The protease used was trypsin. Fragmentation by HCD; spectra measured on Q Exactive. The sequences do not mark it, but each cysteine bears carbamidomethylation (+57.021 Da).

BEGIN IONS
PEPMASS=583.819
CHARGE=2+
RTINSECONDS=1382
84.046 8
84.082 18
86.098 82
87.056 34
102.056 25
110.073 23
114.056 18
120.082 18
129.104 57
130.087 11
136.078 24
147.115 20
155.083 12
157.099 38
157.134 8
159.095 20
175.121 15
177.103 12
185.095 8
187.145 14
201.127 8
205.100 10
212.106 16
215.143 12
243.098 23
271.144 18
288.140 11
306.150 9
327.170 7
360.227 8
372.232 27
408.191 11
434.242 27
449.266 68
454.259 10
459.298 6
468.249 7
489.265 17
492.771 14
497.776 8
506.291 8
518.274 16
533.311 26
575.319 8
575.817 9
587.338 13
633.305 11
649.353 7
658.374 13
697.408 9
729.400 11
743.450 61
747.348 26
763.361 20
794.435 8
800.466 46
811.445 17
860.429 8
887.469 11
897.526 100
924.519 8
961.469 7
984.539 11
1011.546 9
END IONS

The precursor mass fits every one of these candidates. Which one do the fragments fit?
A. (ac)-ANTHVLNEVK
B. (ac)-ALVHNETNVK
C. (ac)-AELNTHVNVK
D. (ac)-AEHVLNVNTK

Option C, (ac)-AELNTHVNVK.

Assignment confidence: near certain
Fragment matches: 84.046 is imm(E-H2O), 84.082 is imm(K-NH3), 86.098 is imm(L/I), 87.056 is imm(N), 102.056 is imm(E), 110.073 is imm(H), 114.056 is b1, 129.104 is y1-H2O, 130.087 is y1-NH3, 147.115 is y1, 243.098 is b2, 360.227 is y3, 454.259 is y8-NH3++, 459.298 is y4, 697.408 is y6, 794.435 is y7-NH3, 811.445 is y7, 924.519 is y8